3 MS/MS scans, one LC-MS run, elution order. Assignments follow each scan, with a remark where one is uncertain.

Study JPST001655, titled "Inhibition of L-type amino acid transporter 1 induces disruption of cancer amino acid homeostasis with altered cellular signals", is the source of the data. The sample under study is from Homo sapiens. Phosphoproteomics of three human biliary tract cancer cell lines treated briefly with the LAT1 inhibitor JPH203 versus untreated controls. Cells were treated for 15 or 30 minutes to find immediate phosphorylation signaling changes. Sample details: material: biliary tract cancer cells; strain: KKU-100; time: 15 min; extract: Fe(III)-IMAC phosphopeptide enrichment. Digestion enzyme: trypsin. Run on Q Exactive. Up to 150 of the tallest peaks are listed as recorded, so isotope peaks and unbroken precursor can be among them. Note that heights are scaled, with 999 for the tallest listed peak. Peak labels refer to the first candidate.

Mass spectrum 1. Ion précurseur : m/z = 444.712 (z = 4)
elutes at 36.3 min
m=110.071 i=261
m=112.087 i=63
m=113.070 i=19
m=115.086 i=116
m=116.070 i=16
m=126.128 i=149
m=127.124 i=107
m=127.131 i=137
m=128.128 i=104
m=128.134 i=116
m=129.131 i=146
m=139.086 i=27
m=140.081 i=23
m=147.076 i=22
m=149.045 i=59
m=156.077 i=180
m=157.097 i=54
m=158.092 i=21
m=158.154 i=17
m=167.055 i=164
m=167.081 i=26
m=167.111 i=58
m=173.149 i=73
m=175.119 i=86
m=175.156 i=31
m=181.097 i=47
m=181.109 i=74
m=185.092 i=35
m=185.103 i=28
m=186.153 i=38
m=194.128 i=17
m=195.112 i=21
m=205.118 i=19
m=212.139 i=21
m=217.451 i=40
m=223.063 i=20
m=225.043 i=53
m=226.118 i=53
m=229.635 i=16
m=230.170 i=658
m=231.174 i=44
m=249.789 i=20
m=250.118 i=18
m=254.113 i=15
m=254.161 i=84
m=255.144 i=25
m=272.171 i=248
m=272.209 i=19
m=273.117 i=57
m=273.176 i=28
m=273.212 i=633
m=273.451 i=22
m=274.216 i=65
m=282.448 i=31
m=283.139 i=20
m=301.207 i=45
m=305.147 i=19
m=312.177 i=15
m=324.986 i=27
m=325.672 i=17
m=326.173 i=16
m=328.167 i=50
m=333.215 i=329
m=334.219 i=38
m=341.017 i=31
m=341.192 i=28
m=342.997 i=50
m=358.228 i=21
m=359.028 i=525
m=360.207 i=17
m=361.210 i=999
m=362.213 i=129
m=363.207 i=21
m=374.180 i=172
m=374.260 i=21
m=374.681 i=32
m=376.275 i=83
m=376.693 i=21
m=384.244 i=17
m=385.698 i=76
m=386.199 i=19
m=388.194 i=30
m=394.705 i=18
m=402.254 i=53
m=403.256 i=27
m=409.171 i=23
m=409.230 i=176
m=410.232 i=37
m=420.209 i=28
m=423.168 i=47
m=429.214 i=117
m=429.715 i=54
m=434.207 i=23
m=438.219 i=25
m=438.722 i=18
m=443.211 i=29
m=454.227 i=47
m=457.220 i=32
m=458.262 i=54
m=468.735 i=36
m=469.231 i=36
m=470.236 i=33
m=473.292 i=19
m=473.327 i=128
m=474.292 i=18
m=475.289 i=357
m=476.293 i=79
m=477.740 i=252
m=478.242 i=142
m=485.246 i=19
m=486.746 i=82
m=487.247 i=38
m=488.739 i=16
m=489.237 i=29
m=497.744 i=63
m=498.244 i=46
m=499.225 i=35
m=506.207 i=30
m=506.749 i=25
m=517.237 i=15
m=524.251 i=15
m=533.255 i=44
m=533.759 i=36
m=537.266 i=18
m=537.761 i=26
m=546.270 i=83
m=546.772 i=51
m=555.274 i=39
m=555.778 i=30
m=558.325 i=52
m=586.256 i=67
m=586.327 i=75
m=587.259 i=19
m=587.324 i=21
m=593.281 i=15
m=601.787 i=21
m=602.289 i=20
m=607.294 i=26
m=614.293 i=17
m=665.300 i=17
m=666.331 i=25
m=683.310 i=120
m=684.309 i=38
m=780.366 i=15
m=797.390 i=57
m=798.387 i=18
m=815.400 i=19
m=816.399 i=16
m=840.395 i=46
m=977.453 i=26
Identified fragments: 156.08 (y1); 312.18 (y2); 409.23 (y3); 205.12 (y3(2+)); 361.21 (b1); 458.26 (b2); 586.33 (b3); 607.29 (y5-H3PO4); 454.23 (y8-H3PO4(2+)); 497.74 (y9-H3PO4(2+)); 546.27 (y10-H3PO4(2+)); 586.26 (y10-H2O(2+)); 333.22 (a1); 558.33 (a3); 388.19 (int SSGR); 485.25 (int PSSGR); 614.29 (int PSSGRE); 110.07 (imm. H); 112.09 (imm. R-NH3); 230.17 (tag ion); 126.13 (reporter ion); 127.12 (reporter ion); 127.13 (reporter ion); 128.13 (reporter ion); 128.13 (reporter ion); 129.13 (reporter ion); 231.17 (tag ion M+1); 334.22 (a1 M+1); 362.21 (b1 M+1); 410.23 (y3 M+1); 498.24 (y9-H3PO4(2+) M+1); 546.77 (y10-H3PO4(2+) M+1)
First choice: (tmt)-MPQPSSGRES(ph)PRH isolated at M+1 - 80%

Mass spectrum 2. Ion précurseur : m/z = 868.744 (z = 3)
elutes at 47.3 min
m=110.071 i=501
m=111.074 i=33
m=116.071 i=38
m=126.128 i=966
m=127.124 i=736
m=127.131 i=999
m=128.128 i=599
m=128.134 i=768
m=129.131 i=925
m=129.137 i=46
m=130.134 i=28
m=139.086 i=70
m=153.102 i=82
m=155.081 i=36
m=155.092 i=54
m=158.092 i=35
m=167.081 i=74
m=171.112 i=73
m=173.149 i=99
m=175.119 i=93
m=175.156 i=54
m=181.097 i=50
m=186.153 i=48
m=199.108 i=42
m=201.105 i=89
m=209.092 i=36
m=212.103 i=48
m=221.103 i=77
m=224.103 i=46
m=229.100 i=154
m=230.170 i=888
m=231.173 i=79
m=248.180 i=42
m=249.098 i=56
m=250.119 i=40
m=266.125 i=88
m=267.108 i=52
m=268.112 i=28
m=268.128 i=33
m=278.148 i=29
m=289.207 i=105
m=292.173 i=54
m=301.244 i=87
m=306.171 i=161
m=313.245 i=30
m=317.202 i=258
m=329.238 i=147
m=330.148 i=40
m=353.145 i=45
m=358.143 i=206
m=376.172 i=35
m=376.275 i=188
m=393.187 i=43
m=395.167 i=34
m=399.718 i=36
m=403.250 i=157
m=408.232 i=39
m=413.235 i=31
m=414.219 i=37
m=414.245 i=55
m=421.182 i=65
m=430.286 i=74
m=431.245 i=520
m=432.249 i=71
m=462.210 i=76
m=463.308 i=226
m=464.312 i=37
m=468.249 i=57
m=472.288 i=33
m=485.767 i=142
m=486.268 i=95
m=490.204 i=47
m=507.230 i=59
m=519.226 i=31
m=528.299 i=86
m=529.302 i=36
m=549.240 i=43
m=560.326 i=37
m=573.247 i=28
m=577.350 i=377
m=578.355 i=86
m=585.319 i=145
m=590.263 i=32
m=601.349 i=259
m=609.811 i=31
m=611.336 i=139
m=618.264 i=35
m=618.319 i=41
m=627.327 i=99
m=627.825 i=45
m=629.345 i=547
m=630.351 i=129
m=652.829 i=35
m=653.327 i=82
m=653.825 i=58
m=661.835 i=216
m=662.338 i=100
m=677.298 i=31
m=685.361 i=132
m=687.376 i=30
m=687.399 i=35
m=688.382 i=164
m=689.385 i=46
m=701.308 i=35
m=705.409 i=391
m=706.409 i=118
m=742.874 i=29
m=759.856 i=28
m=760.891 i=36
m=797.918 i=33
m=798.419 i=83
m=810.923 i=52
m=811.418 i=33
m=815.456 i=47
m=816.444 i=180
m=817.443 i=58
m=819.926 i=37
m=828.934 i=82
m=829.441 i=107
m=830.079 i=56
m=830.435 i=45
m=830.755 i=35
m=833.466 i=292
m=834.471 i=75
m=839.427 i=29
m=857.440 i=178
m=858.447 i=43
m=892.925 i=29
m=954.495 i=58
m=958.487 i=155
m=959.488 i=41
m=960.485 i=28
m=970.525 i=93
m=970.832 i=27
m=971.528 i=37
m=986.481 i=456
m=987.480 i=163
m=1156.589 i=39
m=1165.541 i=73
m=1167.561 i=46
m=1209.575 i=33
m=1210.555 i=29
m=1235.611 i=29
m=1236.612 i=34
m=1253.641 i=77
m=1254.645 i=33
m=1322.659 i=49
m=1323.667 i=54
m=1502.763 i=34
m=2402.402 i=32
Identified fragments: 376.28 (y1); 463.31 (y2); 577.35 (y3); 705.41 (y4); 833.47 (y5); 970.53 (y6); 485.77 (y6(2+)); 1156.59 (y8); 1253.64 (y9); 627.33 (y9(2+)); 317.20 (b1); 431.25 (b2); 528.30 (b3); 629.35 (b4); 857.44 (b6); 986.48 (b7); 560.33 (y3-NH3); 687.40 (y4-H2O); 688.38 (y4-NH3); 815.46 (y5-H2O); 816.44 (y5-NH3); 408.23 (y5-H2O(2+)); 1236.61 (y9-NH3); 618.32 (y9-H2O(2+)); 1322.66 (y10-H3PO4); 661.84 (y10-H3PO4(2+)); 760.89 (y12-H3PO4(2+)); 413.24 (b2-H2O); 414.22 (b2-NH3); 611.34 (b4-H2O); 839.43 (b6-H2O); 1167.56 (b9-NH3); 289.21 (a1); 403.25 (a2); 601.35 (a4); 829.44 (a6); 958.49 (a7); 155.08 (int PG); 171.11 (int PT-CO); 181.10 (int PT-H2O); 199.11 (int PT); 201.11 (int PM-CO); 212.10 (int NP); 229.10 (int PM); 249.10 (int EH-H2O); 266.13 (int HQ); 267.11 (int EH); 330.15 (int TPM); 358.14 (int PME); 395.17 (int EHQ); 421.18 (int PGEH); 549.24 (int PGEHQ); 677.30 (int PGEHQQ); 110.07 (imm. H); 230.17 (tag ion); 126.13 (reporter ion); 127.12 (reporter ion); 127.13 (reporter ion); 128.13 (reporter ion); 128.13 (reporter ion); 129.13 (reporter ion); 129.14 (reporter ion); 130.13 (reporter ion); 111.07 (imm. H M+1); 231.17 (tag ion M+1); 432.25 (b2 M+1); 464.31 (y2 M+1); 486.27 (y6(2+) M+1); 529.30 (b3 M+1); 578.36 (y3 M+1); 627.83 (y9(2+) M+1); 630.35 (b4 M+1); 662.34 (y10-H3PO4(2+) M+1); 689.39 (y4-NH3 M+1); 706.41 (y4 M+1); 817.44 (y5-NH3 M+1); 834.47 (y5 M+1); 858.45 (b6 M+1); 959.49 (a7 M+1); 960.49 (a7 M+2); 971.53 (y6 M+1); 987.48 (b7 M+1); 1254.65 (y9 M+1); 1323.67 (y10-H3PO4 M+1)
First choice: (tmt)-SNPTPMEPTS(ph)PGEHQQNSK(tmt) - 98%
Theoretical neutral mass: 2603.2093 Da
Explained intensity: 81%
Bond coverage: 14 of 18
Source protein: Protein FAM193A (FAM193A, P78312)
Location: 1120-1138
Residues the ladder does not order: P5-M6, P8-S10, G12-E13

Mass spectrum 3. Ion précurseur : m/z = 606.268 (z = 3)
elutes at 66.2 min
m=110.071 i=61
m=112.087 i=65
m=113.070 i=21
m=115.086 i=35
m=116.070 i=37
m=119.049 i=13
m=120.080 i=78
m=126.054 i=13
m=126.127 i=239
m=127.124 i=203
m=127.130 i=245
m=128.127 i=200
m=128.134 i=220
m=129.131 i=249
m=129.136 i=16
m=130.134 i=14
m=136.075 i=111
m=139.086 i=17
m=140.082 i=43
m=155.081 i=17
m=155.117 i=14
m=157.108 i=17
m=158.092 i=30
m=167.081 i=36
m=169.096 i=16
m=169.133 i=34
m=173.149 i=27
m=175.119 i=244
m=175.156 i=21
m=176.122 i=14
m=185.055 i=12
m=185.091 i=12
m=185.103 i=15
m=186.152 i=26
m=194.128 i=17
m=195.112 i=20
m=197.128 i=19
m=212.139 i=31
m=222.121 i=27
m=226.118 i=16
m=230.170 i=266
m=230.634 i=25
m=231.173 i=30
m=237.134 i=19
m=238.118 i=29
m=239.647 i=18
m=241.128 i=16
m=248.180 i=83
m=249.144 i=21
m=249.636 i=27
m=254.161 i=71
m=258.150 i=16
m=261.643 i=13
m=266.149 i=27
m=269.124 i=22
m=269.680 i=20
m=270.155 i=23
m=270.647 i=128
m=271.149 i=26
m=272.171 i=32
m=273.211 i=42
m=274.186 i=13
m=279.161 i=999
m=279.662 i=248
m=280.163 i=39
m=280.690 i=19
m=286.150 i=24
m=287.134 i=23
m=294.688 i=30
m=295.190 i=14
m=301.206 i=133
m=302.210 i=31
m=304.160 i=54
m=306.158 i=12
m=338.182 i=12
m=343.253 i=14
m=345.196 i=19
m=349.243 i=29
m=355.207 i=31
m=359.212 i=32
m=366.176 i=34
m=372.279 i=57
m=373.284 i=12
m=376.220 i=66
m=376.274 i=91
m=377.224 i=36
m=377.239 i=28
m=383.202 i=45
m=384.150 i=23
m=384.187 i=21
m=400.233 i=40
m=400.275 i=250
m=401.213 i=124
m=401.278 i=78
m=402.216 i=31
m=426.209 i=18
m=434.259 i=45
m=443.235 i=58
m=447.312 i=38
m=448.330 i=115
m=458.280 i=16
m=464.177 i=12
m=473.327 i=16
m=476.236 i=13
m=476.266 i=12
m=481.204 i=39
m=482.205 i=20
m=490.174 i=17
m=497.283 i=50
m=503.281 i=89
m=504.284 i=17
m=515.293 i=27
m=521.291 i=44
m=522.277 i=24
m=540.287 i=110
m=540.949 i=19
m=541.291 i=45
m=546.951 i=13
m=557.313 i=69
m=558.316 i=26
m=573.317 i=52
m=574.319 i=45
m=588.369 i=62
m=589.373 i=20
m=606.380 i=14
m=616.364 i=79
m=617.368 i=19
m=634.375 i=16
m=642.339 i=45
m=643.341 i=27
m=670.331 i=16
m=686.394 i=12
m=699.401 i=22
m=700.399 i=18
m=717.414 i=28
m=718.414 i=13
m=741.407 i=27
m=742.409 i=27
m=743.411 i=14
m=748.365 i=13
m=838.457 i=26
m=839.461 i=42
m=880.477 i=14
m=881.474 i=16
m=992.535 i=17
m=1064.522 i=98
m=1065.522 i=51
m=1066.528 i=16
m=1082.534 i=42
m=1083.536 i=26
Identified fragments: 175.12 (y1); 304.16 (y2); 230.63 (y3(2+)); 557.31 (y4); 279.16 (y4(2+)); 377.24 (b1); 434.26 (b2); 521.29 (b3); 634.38 (b4); 157.11 (y1-H2O); 158.09 (y1-NH3); 286.15 (y2-H2O); 287.13 (y2-NH3); 443.24 (y3-NH3); 222.12 (y3-NH3(2+)); 540.29 (y4-NH3); 270.16 (y4-H2O(2+)); 270.65 (y4-NH3(2+)); 503.28 (b3-H2O); 616.36 (b4-H2O); 717.41 (b5-H2O); 349.24 (a1); 606.38 (a4); 254.16 (int PR); 383.20 (int PRE); 112.09 (imm. R-NH3); 120.08 (imm. F); 136.08 (imm. Y); 230.17 (tag ion); 126.13 (reporter ion); 127.12 (reporter ion); 127.13 (reporter ion); 128.13 (reporter ion); 128.13 (reporter ion); 129.13 (reporter ion); 129.14 (reporter ion); 130.13 (reporter ion); 176.12 (y1 M+1); 231.17 (tag ion M+1); 271.15 (y4-NH3(2+) M+1); 279.66 (y4(2+) M+1); 280.16 (y4(2+) M+2); 504.28 (b3-H2O M+1); 541.29 (y4-NH3 M+1); 558.32 (y4 M+1); 617.37 (b4-H2O M+1); 718.41 (b5-H2O M+1)
First choice: (tmt)-FGSLTY(ph)S(ph)DPRER - 40%; alternatively (tmt)-FGSLT(ph)Y(ph)SDPRER - 30%; alternatively (tmt)-FGSLT(ph)YS(ph)DPRER - 25%
The doubt is over which residue is modified.
Source protein: GATOR2 complex protein WDR59 (WDR59, Q6PJI9)
Location: 828-839